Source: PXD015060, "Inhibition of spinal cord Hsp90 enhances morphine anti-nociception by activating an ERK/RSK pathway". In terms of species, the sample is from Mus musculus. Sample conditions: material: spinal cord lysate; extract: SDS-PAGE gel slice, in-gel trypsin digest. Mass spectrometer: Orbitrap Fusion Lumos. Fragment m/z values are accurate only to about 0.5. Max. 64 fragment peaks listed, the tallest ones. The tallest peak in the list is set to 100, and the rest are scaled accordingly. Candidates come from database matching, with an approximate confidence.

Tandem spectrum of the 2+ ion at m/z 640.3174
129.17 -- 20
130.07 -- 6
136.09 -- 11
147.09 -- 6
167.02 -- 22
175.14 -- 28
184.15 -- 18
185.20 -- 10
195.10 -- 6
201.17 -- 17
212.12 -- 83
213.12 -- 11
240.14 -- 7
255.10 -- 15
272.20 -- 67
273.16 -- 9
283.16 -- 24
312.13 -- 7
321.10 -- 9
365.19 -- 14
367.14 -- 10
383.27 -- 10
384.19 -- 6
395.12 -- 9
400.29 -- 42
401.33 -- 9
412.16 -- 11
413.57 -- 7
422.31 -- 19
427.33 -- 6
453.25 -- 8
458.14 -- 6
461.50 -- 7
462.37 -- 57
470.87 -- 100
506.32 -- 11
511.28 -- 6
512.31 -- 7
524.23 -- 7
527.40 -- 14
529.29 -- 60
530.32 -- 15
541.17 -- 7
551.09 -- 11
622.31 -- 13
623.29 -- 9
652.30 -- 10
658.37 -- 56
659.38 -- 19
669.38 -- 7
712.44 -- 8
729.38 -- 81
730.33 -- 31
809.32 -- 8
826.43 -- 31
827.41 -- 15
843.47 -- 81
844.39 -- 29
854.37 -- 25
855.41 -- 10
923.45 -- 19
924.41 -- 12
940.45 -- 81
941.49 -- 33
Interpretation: (-17.03)-QDLPNAEEKPR - 99%
Mods: ammonia loss on the N-terminus
Calculated mass: 1278.6204 Da
Explained intensity: 64%
Cleavages seen: 9 of 10
Measured neutral mass: 1278.620 Da
Residues the ladder does not order: Q1-D2
Assignments: 470.87 y8++; 729.38 y6; 843.47 y7; 940.45 y8; 272.20 y2; 529.29 y4; 658.37 y5; 400.29 y3; 941.49 y8 isotope; 730.33 y6 isotope; 826.43 y7-NH3; 844.39 y7 isotope; 175.14 y1; 659.38 y5 isotope; 923.45 y8-NH3; 422.31 y7++; 530.32 y4 isotope; 827.41 y7-NH3 isotope; 527.40 y9++; 365.19 y6++; 622.31 b6; 924.41 y8-NH3 isotope; 383.27 y3-NH3; 401.33 y3 isotope; 712.44 y6-NH3; 512.31 y4-NH3; 312.13 a3; 511.28 y4-H2O